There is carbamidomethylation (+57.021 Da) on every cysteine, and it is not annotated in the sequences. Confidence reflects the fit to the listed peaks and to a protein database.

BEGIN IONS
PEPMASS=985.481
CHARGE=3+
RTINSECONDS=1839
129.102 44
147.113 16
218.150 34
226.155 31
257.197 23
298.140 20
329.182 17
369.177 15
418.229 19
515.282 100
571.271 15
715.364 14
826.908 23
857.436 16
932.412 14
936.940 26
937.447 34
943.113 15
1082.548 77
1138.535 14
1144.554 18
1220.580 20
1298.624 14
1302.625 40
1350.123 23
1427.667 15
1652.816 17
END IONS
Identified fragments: {"129.102": "b2^2", "147.113": "y1", "218.150": "y2", "226.155": "int(PK)", "257.197": "b2", "298.140": "int(AEP)", "329.182": "y3-H2O", "369.177": "int(AAEP)", "418.229": "y4", "515.282": "y5", "571.271": "int(PKESE)", "715.364": "y7", "826.908": "y16^2", "857.436": "y9", "936.940": "b18^2", "937.447": "b18^2 13C", "1082.548": "y11", "1144.554": "b11", "1220.580": "b24^2", "1298.624": "y13", "1302.625": "b13", "1427.667": "y14", "1652.816": "y16"}
Suggested sequence: KKAEGAATEEEGTPKESEPQAAAEPAEAK
Confidence: 90%
Next best: none
Elemental formula: C123H200N34O50
Calculated mass: 2953.4153 Da
Bond coverage: 12 of 28
Protein match: Brain acid soluble protein 1 (BASP1, P80723)
Protein's organism: Homo sapiens

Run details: Source organism: Homo sapiens. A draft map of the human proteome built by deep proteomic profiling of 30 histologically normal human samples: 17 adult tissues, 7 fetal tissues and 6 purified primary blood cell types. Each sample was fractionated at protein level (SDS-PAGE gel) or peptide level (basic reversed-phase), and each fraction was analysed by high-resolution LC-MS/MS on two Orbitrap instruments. The sample: clinical group: histologically normal; time: adult; material: frontal cortex; extract: basic reversed-phase peptide fractionation; method: basic reversed-phase fractionation, LTQ Orbitrap Elite; fraction: 01. For these spectra the fragmentation method was HCD.